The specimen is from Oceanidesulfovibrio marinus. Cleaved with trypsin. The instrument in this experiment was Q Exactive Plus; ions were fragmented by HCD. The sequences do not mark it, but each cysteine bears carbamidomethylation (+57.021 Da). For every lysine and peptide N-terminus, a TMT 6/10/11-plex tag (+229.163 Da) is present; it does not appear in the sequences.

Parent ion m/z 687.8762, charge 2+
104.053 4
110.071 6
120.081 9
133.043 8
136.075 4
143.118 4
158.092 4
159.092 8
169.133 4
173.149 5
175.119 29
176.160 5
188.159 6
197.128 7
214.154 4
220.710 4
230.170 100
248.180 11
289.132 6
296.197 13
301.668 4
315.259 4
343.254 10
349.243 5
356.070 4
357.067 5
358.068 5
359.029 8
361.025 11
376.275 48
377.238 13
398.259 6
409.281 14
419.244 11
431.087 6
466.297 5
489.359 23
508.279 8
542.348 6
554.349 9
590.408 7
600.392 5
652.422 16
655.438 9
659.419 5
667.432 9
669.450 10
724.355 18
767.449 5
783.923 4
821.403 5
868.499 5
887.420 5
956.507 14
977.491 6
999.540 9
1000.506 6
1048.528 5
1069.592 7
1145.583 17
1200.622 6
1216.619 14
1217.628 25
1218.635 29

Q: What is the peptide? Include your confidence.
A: PAGVICEIMR (99%)

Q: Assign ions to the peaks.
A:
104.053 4 imm M
110.071 6 ?
120.081 9 ?
133.043 8 imm C(cam)
136.075 4 ?
143.118 4 ?
158.092 4 y1-NH3
159.092 8 ?
169.133 4 ?
173.149 5 ?
175.119 29 y1
176.160 5 ?
188.159 6 ?
197.128 7 ?
214.154 4 ?
220.710 4 ?
230.170 100 whole tag
248.180 11 ?
289.132 6 y2-NH3
296.197 13 ?
301.668 4 ?
315.259 4 ?
343.254 10 ?
349.243 5 ?
356.070 4 ?
357.067 5 ?
358.068 5 ?
359.029 8 ?
361.025 11 ?
376.275 48 ?
377.238 13 ?
398.259 6 b2
409.281 14 ?
419.244 11 y3
431.087 6 ?
466.297 5 ?
489.359 23 ?
508.279 8 ?
542.348 6 ?
554.349 9 b4
590.408 7 ?
600.392 5 ?
652.422 16 ?
655.438 9 ?
659.419 5 ?
667.432 9 b5
669.450 10 ?
724.355 18 ?
767.449 5 ?
783.923 4 ?
821.403 5 y6
868.499 5 ?
887.420 5 ?
956.507 14 b7
977.491 6 y8
999.540 9 ?
1000.506 6 ?
1048.528 5 y9
1069.592 7 b8
1145.583 17 ?
1200.622 6 b9
1216.619 14 ?
1217.628 25 ?
1218.635 29 ?